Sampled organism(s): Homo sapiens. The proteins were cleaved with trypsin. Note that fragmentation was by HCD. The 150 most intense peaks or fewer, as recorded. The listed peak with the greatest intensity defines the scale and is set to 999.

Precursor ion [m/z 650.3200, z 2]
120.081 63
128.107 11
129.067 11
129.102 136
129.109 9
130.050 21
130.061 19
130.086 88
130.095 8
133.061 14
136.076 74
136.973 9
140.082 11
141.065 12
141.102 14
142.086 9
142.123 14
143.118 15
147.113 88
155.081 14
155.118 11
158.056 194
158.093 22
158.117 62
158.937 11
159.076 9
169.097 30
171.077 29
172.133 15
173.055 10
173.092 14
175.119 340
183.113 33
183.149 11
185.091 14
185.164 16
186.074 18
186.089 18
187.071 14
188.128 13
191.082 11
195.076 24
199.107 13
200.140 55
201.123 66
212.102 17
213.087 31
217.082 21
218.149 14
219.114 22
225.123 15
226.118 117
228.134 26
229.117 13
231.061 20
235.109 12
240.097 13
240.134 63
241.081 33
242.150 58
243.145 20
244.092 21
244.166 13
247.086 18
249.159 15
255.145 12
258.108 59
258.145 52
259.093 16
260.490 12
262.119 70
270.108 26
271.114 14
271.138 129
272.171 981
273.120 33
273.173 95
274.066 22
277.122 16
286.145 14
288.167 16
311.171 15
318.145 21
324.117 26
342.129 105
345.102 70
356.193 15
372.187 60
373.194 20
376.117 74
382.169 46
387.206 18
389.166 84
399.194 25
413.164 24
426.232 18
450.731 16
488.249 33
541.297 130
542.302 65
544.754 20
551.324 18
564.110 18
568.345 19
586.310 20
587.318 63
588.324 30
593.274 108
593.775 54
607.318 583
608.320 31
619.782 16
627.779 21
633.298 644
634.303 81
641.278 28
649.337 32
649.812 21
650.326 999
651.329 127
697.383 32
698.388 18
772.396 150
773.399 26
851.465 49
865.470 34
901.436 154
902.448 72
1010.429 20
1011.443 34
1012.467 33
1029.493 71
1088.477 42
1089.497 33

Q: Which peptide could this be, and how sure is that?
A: (+43.01)-NLQEGQVTDPR (prob. 0.90)

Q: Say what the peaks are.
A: 175.119 = y1+ +R, 272.171 = y2+ +P, 488.249 = y4+ +TD, 587.318 = y5+ +V, 772.396 = y7+ +GQ, 901.436 = y8+ +E, 1029.493 = y9+ +Q, 158.056 = b1+ +(+43.01)-N, 271.138 = b2+ +L, 399.194 = b3+ +Q, 158.093 = y1-NH3+, 255.145 = y2-NH3+, 1012.467 = y9-NH3+, 382.169 = b3-NH3+, 1011.443 = b9-NH3+, 130.061 = a1+, 243.145 = a2+, 273.173 = y2+ iso1, 588.324 = y5+ iso1, 773.399 = y7+ iso1, 902.448 = y8+ iso1

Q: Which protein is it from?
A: CCR4-NOT transcription complex subunit 9 (CNOT9, Q92600), residues 282 to 292.